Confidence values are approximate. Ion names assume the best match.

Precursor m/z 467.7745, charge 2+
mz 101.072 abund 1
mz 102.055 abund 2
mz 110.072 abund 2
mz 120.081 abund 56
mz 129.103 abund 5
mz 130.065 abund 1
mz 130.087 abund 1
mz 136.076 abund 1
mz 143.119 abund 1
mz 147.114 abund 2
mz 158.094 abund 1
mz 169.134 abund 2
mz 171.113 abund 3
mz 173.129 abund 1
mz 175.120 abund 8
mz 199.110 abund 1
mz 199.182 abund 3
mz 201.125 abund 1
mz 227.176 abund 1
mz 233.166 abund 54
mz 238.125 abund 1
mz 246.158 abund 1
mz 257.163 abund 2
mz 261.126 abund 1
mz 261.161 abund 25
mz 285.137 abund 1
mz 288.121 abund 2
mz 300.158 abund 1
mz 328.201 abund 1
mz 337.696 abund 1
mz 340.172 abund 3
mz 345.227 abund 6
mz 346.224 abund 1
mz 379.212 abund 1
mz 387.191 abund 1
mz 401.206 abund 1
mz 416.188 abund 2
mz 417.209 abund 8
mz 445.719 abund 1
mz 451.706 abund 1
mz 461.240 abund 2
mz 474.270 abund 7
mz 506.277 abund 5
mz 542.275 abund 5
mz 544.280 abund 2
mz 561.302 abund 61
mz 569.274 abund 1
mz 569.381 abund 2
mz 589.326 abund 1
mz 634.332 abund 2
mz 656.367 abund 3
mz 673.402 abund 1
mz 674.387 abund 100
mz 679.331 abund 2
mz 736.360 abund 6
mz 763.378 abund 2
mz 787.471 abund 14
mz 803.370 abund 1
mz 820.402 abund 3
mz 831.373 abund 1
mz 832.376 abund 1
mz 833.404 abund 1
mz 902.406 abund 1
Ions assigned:
ion	m/z
y1 +R	175.120
y3 +AV	345.227
y4 +E	474.270
y5 +S	561.302
y6 +I	674.387
y6^2	337.696
y7 +L	787.471
b2 +FL	261.161
y1-NH3	158.094
y2-NH3	257.163
y3-NH3	328.201
y5-NH3	544.280
a2	233.166
AV-CO internal	143.119
AV internal	171.113
IS-CO internal	173.129
LI-CO internal	199.182
IS internal	201.125
LI internal	227.176
SEA internal	288.121
EAV internal	300.158
SEAV internal	387.191
ISEA internal	401.206
imm. E	102.055
imm. F	120.081
Likeliest peptide: FLISEAVR
Confidence: 99%
Modifications: none; Theoretical neutral mass: 933.5284 Da; Mass error: +6.5 ppm; Matched intensity: 82%; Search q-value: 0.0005; From protein: L-aspartate oxidase (DEACI_0555, A0A8S0WVX0); Species: Acididesulfobacillus acetoxydans; Observed mass: 933.534 Da; Residues whose order the peaks leave open: A6-V7

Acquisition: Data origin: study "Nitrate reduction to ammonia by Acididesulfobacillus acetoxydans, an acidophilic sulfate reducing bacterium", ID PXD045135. Biological source: Acididesulfobacillus acetoxydans. Experimental condition: strain: DSM 29876; material: cells; medium: anoxic basal medium with glycerol and yeast extract; time: mid-exponential phase; treatment: nitrate as electron acceptor (20 mM nitrate). Proteolysis: trypsin. Instrument: Orbitrap Exploris 480 (fragmentation by HCD).